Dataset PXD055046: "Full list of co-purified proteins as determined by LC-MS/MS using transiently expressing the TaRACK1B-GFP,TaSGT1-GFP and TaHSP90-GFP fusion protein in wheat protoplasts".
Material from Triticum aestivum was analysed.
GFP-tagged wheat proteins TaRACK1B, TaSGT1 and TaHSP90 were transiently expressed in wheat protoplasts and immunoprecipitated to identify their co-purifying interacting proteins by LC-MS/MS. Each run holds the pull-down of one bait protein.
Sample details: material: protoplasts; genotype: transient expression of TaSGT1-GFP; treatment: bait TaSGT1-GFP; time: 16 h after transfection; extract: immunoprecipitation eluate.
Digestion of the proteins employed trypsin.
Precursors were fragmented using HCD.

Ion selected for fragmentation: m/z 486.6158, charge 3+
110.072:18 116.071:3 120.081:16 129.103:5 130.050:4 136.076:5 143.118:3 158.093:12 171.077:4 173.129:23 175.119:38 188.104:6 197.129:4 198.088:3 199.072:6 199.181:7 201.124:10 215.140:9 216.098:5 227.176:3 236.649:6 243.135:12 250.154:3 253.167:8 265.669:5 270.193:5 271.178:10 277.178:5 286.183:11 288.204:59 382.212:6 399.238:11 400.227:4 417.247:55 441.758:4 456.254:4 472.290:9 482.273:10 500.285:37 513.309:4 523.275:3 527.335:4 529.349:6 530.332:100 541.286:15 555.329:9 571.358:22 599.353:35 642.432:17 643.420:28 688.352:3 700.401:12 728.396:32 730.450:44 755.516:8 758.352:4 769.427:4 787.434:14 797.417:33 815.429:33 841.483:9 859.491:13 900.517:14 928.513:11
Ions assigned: 175.119 y1, 288.204 y2, 417.247 y3, 530.332 y4, 265.669 y4²⁺, 643.420 y5, 730.450 y6, 859.491 y7, 270.193 b2, 399.238 b3, 500.285 b4, 599.353 b5, 728.396 b6, 815.429 b7, 928.513 b8, 158.093 y1-NH3, 271.178 y2-NH3, 513.309 y4-NH3, 841.483 y7-H2O, 253.167 b2-NH3, 382.212 b3-NH3, 482.273 b4-H2O, 797.417 b7-H2O, 472.290 a4, 571.358 a5, 700.401 a6, 787.434 a7, 900.517 a8, 173.129 internal-TV-CO, 199.181 internal-LL-CO, 201.124 internal-TV, 215.140 internal-LE-CO, 227.176 internal-LL, 243.135 internal-LE
Sequences that fit: {"LRETVESLLELR": "firm, 99%"}
Modified residues: none; Elemental formula: C63H112N18O21; Share of listed intensity explained: 79%; Cleavages seen: 10 of 11; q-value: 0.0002; Residues whose order the peaks leave open: L1-R2